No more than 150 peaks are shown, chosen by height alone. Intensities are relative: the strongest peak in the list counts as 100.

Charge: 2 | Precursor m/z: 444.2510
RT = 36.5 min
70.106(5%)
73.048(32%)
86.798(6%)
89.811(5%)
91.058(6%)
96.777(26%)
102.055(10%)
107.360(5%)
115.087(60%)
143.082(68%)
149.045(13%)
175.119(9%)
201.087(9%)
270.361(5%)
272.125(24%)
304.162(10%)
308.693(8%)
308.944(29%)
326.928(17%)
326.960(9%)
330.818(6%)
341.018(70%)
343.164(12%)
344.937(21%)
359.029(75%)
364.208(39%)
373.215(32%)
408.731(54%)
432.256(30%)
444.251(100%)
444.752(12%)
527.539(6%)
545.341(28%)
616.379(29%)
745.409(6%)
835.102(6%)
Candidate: AAEALKER [very high, 99%]
Formula: C37H66N12O13
Calculated monoisotopic mass: 886.4872 Da
Error: +0.2 ppm
Explained intensity: 60%
Species: Escherichia coli
Neutral mass: 886.487 Da
Order not fixed by the main ion series: none
Matched peaks: 102.055 [imm. E] | 115.087 [a2] | 143.082 [b2] | 175.119 [y1] | 201.087 [AE internal] | 272.125 [b3] | 304.162 [y2] | 308.693 [y5++] | 343.164 [b4] | 364.208 [y6-H2O++] | 373.215 [y6++] | 408.731 [y7++] | 432.256 [y3] | 444.251 [p++] | 444.752 [p++ isotope] | 545.341 [y4] | 616.379 [y5]

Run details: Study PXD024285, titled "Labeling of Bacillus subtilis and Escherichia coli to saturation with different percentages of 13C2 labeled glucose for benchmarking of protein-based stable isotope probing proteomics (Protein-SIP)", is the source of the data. Species in the dataset: Escherichia coli and Bacillus subtilis subsp. subtilis 6051-HGW. Recorded for this sample: strain: K12; material: cells; medium: M9 minimal medium with glucose; treatment: glucose-2-13C labeling; dose: 0% 13C2 glucose (natural abundance). enzyme=trypsin. Data were collected with HCD fragmentation on Q Exactive Plus.